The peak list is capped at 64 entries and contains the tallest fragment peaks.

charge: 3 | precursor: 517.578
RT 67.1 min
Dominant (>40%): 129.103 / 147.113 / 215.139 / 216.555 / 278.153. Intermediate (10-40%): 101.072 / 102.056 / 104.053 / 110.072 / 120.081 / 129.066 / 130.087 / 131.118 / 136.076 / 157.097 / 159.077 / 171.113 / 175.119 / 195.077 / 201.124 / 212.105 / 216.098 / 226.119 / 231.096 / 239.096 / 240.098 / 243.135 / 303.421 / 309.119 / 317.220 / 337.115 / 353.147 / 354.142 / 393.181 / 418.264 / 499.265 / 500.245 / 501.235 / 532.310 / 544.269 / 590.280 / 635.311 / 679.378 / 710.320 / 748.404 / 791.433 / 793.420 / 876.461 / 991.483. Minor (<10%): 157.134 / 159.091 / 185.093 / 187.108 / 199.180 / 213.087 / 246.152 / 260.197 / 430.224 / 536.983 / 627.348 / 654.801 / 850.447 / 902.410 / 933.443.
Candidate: IEEGMDQINKDMK
Confidence in the match: 0.99
Elemental formula: C63H107N17O24S2 | Matched intensity: 37% | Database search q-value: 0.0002 | From protein: Synaptosomal-associated protein 25 (SNAP25, P60880) | Residues: 60-72 | Organism: Homo sapiens | Stretches of unproven order: I1-E2, G4-M5, I8-K10
Fragment assignments: 101.07 (imm. Q), 102.06 (imm. E), 104.05 (imm. M), 129.10 (y1-H2O), 130.09 (y1-NH3), 147.11 (y1), 215.14 (a2), 243.14 (b2), 278.15 (y2), 393.18 (y3), 430.22 (y7-NH3++), 590.28 (y10++), 654.80 (y11++), 710.32 (y12-H2O++), 748.40 (y6), 876.46 (y7), 991.48 (y8)

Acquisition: The material is from Homo sapiens. Protease for the digest: trypsin. Spectra were acquired by HCD fragmentation; the instrument was Q Exactive HF.